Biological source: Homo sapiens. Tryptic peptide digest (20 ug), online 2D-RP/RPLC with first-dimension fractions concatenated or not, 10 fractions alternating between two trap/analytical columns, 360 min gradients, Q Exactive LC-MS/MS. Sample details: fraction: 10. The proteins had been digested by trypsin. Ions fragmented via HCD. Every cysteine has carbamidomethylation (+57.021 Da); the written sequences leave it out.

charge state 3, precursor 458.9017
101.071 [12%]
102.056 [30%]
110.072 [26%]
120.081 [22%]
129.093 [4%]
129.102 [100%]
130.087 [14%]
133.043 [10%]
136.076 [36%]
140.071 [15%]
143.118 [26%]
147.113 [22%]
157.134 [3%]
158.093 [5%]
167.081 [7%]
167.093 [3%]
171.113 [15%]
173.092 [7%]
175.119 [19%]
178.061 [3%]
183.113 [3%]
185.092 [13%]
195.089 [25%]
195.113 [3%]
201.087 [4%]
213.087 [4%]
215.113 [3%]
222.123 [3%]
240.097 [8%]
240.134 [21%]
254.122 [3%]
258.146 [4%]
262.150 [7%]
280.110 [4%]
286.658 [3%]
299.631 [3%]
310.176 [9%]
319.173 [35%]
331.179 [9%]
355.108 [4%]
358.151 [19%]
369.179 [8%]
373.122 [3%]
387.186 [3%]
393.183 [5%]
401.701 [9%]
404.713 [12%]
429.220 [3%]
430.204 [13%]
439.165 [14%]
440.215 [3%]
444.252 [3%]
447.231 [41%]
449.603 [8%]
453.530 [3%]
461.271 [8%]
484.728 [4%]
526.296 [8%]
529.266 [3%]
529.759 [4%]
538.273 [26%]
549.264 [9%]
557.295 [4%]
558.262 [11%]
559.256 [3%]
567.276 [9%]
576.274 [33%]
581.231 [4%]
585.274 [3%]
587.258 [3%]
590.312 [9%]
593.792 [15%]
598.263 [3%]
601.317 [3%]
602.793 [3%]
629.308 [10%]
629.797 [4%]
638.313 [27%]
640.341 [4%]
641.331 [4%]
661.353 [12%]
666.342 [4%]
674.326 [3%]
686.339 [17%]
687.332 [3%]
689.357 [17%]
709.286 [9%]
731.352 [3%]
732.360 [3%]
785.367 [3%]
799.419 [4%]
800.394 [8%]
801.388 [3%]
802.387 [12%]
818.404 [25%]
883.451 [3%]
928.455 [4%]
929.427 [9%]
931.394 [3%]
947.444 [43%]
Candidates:
1. VAEKEELEQGSR (confident)
PTMs: none
Mass error: +3.3 ppm
Share of listed intensity explained: 48%
Backbone bonds with an ion: 11 of 11
From protein: SH2 domain-containing protein 4A (SH2D4A, Q9H788)
Organism: Homo sapiens
What each peak is: 101.071 [imm(Q)]; 102.056 [imm(E)]; 143.118 [a2]; 158.093 [y1-NH3]; 171.113 [b2]; 173.092 [internal-AE-CO]; 175.119 [y1]; 201.087 [internal-AE]; 215.113 [y4-H2O++]; 240.134 [internal-EK-H2O]; 258.146 [internal-EK]; 262.150 [y2]; 319.173 [y3]; 369.179 [internal-EKE-H2O]; 387.186 [internal-EKE]; 429.220 [y4-H2O]; 430.204 [y4-NH3]; 447.231 [y4]; 529.266 [y9-H2O++]; 529.759 [y9-NH3++]; 538.273 [y9++]; 557.295 [b5]; 558.262 [y5-H2O]; 576.274 [y5]; 593.792 [y10-H2O++]; 602.793 [y10++]; 629.308 [y11-H2O++]; 629.797 [y11-NH3++]; 638.313 [y11++]; 686.339 [b6]; 689.357 [y6]; 799.419 [b7]; 800.394 [y7-H2O]; 818.404 [y7]; 928.455 [b8]; 929.427 [y8-H2O]; 947.444 [y8]